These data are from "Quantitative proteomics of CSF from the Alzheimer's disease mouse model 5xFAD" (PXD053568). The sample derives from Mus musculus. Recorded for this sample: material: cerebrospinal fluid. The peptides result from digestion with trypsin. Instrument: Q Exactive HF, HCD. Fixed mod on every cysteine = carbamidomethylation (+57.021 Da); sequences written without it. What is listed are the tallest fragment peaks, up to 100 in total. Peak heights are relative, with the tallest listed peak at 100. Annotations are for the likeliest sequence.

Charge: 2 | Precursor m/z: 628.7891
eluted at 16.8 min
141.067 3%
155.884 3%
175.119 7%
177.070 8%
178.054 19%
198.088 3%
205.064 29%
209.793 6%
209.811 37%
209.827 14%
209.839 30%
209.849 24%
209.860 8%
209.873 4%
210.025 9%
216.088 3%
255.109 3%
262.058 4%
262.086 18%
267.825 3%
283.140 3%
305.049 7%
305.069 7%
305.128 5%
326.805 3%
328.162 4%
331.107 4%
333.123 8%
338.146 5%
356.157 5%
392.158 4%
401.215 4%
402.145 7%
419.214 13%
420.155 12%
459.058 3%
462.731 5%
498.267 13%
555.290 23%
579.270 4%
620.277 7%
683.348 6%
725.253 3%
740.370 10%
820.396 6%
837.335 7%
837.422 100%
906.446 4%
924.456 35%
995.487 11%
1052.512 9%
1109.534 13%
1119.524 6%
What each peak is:
141.067 b2-CH4SO
175.119 y1
177.070 a2
198.088 b3-CH4SO
205.064 b2
262.086 b3
283.140 internal PGQ
305.128 a4
333.123 b4
356.157 b5-CH4SO
392.158 a5
401.215 y3
402.145 b5-H2O
419.214 y8²⁺
420.155 b5
462.731 y9²⁺
498.267 y4
555.290 y5
620.277 p-NH3²⁺
683.348 y6
740.370 y7
820.396 y8-NH3
837.422 y8
906.446 y9-H2O
924.456 y9
995.487 y10
1052.512 y11
1109.534 y12
Sequence: M(ox)GGASPGQGPPER
Conf.: very high
PTMs: oxidation on M1
Elemental formula: C50H81N17O19S
Calculated monoisotopic mass: 1255.5615 Da
Precursor mass error: +1.7 ppm
Intensity explained: 63%
Species: Mus musculus
Neutral mass: 1255.564 Da
Order not shown by the fragments: P11-E12